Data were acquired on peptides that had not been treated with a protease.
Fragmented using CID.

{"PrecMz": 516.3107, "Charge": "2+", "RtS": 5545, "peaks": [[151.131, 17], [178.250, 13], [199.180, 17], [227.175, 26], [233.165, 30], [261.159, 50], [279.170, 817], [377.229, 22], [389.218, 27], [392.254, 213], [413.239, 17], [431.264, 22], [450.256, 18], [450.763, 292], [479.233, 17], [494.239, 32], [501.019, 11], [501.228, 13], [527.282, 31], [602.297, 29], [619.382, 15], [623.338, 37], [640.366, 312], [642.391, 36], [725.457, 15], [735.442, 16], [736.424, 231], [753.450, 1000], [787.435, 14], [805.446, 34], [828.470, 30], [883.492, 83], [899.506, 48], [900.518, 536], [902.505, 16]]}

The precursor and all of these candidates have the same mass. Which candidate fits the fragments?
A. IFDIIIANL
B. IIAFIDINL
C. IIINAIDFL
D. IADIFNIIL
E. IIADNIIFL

E, namely IIADNIIFL.

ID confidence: 0.99
Peak assignments: 279.17 [y2], 392.25 [y3], 619.38 [y5], 805.45 [y7], 227.18 [b2], 413.24 [b4], 527.28 [b5], 640.37 [b6], 753.45 [b7], 900.52 [b8], 261.16 [y2-H2O], 787.44 [y7-H2O], 623.34 [b6-NH3], 735.44 [b7-H2O], 736.42 [b7-NH3], 883.49 [b8-NH3], 199.18 [a2], 725.46 [a7]